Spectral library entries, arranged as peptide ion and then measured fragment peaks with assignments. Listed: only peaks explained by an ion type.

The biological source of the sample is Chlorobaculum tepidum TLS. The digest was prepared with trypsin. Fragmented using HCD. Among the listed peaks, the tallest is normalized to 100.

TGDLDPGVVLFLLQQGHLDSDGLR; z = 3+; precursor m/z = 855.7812
• 274.103 — 100 = b3+
• 345.224 — 45 = y3+
• 254.150 — 44 = internal PGV
• 1338.675 — 36 = y12+
• 969.474 — 36 = y9+
• 547.283 — 33 = y5+
• 1097.527 — 31 = y10+
• 1225.591 — 29 = y11+
• 1451.762 — 29 = y13+
• 353.218 — 28 = internal PGVV
• 1598.825 — 26 = y14+
• 502.214 — 19 = b5+
• 1208.568 — 18 = y11-NH3+
• 1032.562 — 17 = y19++
• 775.394 — 15 = y7+
• 229.118 — 14 = internal DL
• 662.311 — 14 = y6+
• 201.123 — 14 = internal DL-CO
• 613.370 — 13 = internal PGVVLF
• 466.301 — 13 = internal PGVVL
• 261.159 — 12 = internal LF
• 270.108 — 12 = internal DPG
• 912.454 — 12 = y8+
• 1080.507 — 12 = y10-NH3+
• 360.228 — 11 = internal VLF
• 1711.920 — 11 = y15+
• 484.204 — 11 = b5-H2O+
• 359.192 — 11 = a4+
• 344.145 — 10 = internal DLD
• 213.160 — 9 = internal VL
• 369.176 — 9 = b4-H2O+
• 1207.580 — 8 = y11-H2O+
• 256.092 — 8 = b3-H2O+
• 800.415 — 8 = y14++ isotope
• 374.243 — 8 = internal LFL
• 604.788 — 7 = y11-NH3++
• 799.917 — 7 = y14++
• 669.841 — 7 = y12++
• 905.994 — 6 = y16++
• 185.164 — 6 = internal VL-CO
• 387.187 — 6 = b4+
• 726.385 — 6 = y13++
• 256.165 — 6 = internal GVV
• 473.313 — 5 = internal VLFL
• 233.164 — 5 = internal LF-CO
• 286.139 — 5 = internal GDL
• 227.175 — 5 = internal LL
• 755.357 — 5 = b8+
• 401.167 — 5 = internal GDLD
• 242.150 — 4 = internal LQ
Confidence in the match: secure

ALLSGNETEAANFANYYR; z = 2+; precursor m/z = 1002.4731
• 1319.604 — 100 = y11+
• 1018.474 — 77 = y8+
• 947.437 — 75 = y7+
• 185.128 — 72 = b2+
• 1218.561 — 69 = y10+
• 1089.512 — 66 = y9+
• 1706.737 — 40 = y15+
• 1619.714 — 39 = y14+
• 686.324 — 38 = y5+
• 1448.633 — 37 = y12+
Confidence in the match: secure

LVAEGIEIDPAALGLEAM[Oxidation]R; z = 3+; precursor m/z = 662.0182
• 692.339 — 100 = y6+
• 628.341 — 93 = y6-CH4SO+
• 940.499 — 45 = b9+
• 185.164 — 40 = a2+
• 805.424 — 32 = y7+
• 522.234 — 31 = y4+
• 741.426 — 28 = y7-CH4SO+
• 812.463 — 24 = y8-CH4SO+
• 876.461 — 24 = y8+
• 458.236 — 23 = y4-CH4SO+
• 980.553 — 21 = y10-CH4SO+
• 213.160 — 20 = b2+
• 635.318 — 19 = y5+
• 1179.623 — 19 = b12+
• 1044.549 — 19 = y10+
• 240.134 — 19 = internal PAA
• 393.191 — 18 = y3+
• 712.388 — 18 = b7+
• 571.320 — 16 = y5-CH4SO+
• 413.240 — 16 = b4+
• 329.193 — 14 = y3-CH4SO+
• 258.108 — 14 = internal AEG
• 583.344 — 14 = b6+
• 1108.591 — 12 = b11+
• 300.155 — 12 = internal VAE
• 284.197 — 12 = b3+
• 522.779 — 11 = y10++
• 947.497 — 10 = y9+
• 470.261 — 9 = b5+
• 825.472 — 8 = b8+
• 555.350 — 7 = a6+
• 284.125 — 7 = internal DPA
• 1159.581 — 6 = y11+
• 922.491 — 6 = b9-H2O+
• 371.191 — 6 = internal AEGI
Confidence in the match: secure

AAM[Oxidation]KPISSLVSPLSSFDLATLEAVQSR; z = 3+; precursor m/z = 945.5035
• 974.525 — 100 = y9+
• 903.488 — 98 = y8+
• 689.357 — 71 = y6+
• 560.315 — 58 = y5+
• 1202.636 — 58 = y11+
• 802.439 — 52 = y7+
• 1087.609 — 46 = y10+
• 298.176 — 36 = internal PIS
• 1101.595 — 34 = b11+
• 183.149 — 31 = internal PI-CO
• 1436.736 — 29 = y13+
• 1523.765 — 28 = y14+
• 1014.563 — 28 = b10+
• 489.278 — 26 = y4+
• 390.209 — 26 = y3+
• 211.144 — 25 = internal PI
• 1349.703 — 24 = y12+
• 647.303 — 24 = internal PLSSFD
• 915.496 — 23 = b9+
• 280.165 — 19 = internal PIS-H2O
• 1083.586 — 15 = b11-H2O+
• 262.151 — 15 = y2+
• 385.208 — 15 = internal PISS
• 597.360 — 14 = internal PISSLV
• 290.117 — 14 = b3+
• 956.516 — 13 = y9-H2O+
• 201.123 — 12 = internal IS
• 1733.899 — 11 = y16+
• 437.167 — 11 = internal SSFD
• 628.347 — 10 = b6+
• 715.378 — 10 = b7+
• 245.128 — 10 = y2-NH3+
• 276.137 — 10 = internal M[Oxidation]K
• 950.566 — 9 = b10-CH4SO+
• 185.092 — 9 = internal SP
• 349.187 — 9 = b7-H2O++
• 1037.599 — 9 = b11-CH4SO+
• 350.135 — 8 = internal SFD
• 207.112 — 8 = internal SF-CO
• 1820.934 — 8 = y17+
• 228.134 — 8 = internal VQ
• 1069.595 — 7 = y10-H2O+
• 229.118 — 7 = internal DL
• 1184.626 — 7 = y11-H2O+
• 418.211 — 7 = b4+
• 498.292 — 7 = internal PISSL
• 187.144 — 6 = internal TL-CO
• 387.223 — 6 = internal SSLV
• 263.102 — 6 = internal FD
• 185.128 — 6 = internal LA
• 885.478 — 6 = y8-H2O+
• 215.139 — 6 = internal TL
• 235.108 — 6 = internal SF
• 784.398 — 5 = b8-H2O+
• 226.118 — 5 = b3-CH4SO+
• 1505.761 — 5 = y14-H2O+
• 354.214 — 5 = b4-CH4SO+
• 458.251 — 5 = b9++
• 270.145 — 5 = internal ISS-H2O
• 738.414 — 5 = b8-CH4SO+
• 314.171 — 5 = internal LEA
• 373.183 — 5 = y3-NH3+
• 288.155 — 5 = internal ISS
• 415.219 — 5 = internal ATLE
• 1311.739 — 4 = b13+
• 1636.856 — 4 = y15+
• 897.486 — 4 = b9-H2O+
• 591.319 — 4 = b12-NH3++
Confidence in the match: secure